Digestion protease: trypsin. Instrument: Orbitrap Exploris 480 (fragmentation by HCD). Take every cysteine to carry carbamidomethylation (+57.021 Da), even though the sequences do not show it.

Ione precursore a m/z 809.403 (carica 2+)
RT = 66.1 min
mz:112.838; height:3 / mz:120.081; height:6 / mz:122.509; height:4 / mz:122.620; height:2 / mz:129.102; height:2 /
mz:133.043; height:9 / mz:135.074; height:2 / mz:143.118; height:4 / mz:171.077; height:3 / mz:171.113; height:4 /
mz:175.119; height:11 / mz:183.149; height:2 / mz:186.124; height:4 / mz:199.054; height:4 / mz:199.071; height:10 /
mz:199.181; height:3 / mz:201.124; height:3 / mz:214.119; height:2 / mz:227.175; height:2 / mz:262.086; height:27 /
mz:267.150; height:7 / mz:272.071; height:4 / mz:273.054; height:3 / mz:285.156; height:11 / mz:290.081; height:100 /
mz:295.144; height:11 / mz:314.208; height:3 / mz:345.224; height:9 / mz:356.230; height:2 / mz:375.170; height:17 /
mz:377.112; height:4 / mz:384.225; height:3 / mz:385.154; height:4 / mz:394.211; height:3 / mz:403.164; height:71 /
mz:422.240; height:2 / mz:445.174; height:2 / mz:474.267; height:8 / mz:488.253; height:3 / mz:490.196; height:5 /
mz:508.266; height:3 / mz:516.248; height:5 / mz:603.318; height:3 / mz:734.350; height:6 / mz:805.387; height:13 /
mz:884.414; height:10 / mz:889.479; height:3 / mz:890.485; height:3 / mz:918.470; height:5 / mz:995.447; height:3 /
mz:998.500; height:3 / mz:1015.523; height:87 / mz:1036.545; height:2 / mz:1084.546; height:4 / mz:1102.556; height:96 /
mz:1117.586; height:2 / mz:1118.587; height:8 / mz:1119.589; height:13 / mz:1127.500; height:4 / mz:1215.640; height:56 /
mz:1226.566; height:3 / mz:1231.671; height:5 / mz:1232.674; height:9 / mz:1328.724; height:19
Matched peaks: 175.119 (y1) | 345.224 (y3) | 474.267 (y4) | 734.350 (y6) | 805.387 (y7) | 918.470 (y8) | 1015.523 (y9) | 508.266 (y9²⁺) | 1102.556 (y10) | 1215.640 (y11) | 1328.724 (y12) | 290.081 (b2) | 403.164 (b3) | 516.248 (b4) | 998.500 (y9-NH3) | 1084.546 (y10-H2O) | 272.071 (b2-H2O) | 385.154 (b3-H2O) | 133.043 (a1) | 262.086 (a2) | 375.170 (a3) | 488.253 (a4) | 143.118 (internal GL-CO) | 171.113 (internal GL) | 199.181 (internal II-CO) | 201.124 (internal IS) | 227.175 (internal II) | 314.208 (internal IIS)
Sequence: CEIISPIAMEEGLR [high, 99%]
Molecular formula: C68H116N18O23S2 | Calculated monoisotopic mass: 1616.7902 Da | Matched intensity: 77% | Bond coverage: 10 of 13 | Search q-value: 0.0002 | Precursor neutral mass: 1616.791 Da | Stretches of unproven order: C1-E2, M9-E10, G12-L13